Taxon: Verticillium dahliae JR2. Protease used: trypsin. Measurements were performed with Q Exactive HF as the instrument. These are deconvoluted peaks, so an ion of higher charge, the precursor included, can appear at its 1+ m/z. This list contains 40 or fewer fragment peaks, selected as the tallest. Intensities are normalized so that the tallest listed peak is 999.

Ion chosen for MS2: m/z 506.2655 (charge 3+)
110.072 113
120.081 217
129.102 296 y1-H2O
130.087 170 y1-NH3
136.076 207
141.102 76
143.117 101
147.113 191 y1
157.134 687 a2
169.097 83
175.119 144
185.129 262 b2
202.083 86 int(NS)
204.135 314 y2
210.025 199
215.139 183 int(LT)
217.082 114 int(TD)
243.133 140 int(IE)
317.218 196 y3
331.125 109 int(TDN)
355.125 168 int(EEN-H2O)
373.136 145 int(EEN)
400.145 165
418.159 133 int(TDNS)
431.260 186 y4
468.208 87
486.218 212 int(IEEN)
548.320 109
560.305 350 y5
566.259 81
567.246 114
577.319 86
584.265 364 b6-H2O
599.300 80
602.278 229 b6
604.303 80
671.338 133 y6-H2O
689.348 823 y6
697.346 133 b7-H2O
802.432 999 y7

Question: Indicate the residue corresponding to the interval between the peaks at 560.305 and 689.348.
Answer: For a gap of 129.043, the match is glutamate (E), with residue mass 129.043.

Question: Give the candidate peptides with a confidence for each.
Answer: ALTDNSIIEENLGK [very high, 99%]

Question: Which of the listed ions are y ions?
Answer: y1, y2, y3, y4, y5, y6 and y7.

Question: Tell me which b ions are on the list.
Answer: b2 and b6.

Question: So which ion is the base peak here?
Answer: m/z 802.432 represents y7, namely the last 7 residues (IEENLGK), charge 1+.